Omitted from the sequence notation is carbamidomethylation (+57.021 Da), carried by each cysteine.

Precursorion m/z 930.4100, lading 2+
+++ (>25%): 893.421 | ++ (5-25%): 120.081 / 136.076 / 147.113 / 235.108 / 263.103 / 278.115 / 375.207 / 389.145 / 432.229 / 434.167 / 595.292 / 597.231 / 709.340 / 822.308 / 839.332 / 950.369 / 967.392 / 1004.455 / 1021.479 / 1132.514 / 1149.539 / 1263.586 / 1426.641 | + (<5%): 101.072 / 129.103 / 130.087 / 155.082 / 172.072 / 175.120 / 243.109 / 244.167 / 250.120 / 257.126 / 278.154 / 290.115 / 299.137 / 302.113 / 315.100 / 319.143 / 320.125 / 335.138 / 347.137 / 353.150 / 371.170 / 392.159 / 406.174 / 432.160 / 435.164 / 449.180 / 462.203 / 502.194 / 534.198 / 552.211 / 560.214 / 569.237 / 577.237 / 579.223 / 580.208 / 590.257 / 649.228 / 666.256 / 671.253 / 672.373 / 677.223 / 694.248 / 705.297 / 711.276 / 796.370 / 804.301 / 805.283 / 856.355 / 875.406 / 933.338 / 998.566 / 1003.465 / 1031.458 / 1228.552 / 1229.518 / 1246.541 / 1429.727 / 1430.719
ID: DFGNYNQQPSNYGPMK
ID confidence: 0.99
Mods: none | Formula: C81H114N22O27S | Calculated monoisotopic mass: 1858.7944 Da | Intensity explained: 86% | Cleavages seen: 14 of 15 | Precursor neutral mass: 1858.805 Da | Residues whose order the peaks leave open: D1-F2
Ions assigned:
immonium Q 101.072
immonium F 120.081
y1-18 129.103
y1-17 130.087
immonium Y 136.076
y1 147.113
int(GP) 155.082
int(GN) 172.072
a2 235.108
int(NQ) 243.109
int(NY-28) 250.120
int(QQ) 257.126
b2 263.103
int(NY) 278.115
y2 278.154
int(PSN) 299.137
b3-18 302.113
int(FGN) 319.143
b3 320.125
int(GNY) 335.138
int(NQQ) 371.170
y3 375.207
int(NYN) 392.159
a4 406.174
y4 432.229
b4 434.167
int(GNYN) 449.180
int(PSNY) 462.203
a5 569.237
b5-18 579.223
b5-17 580.208
y5 595.292
b5 597.231
b6-17 694.248
y6 709.340
b6 711.276
y7 796.370
b7-17 822.308
b7 839.332
y8-18 875.406
y8 893.421
b8-17 950.369
b8 967.392
y9-18 1003.465
y9-17 1004.455
y9 1021.479
y10-17 1132.514
y10 1149.539
y11 1263.586
y12 1426.641

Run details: In terms of species, the sample is from Homo sapiens. Sample details: material: cell line. How were the ions fragmented? By HCD.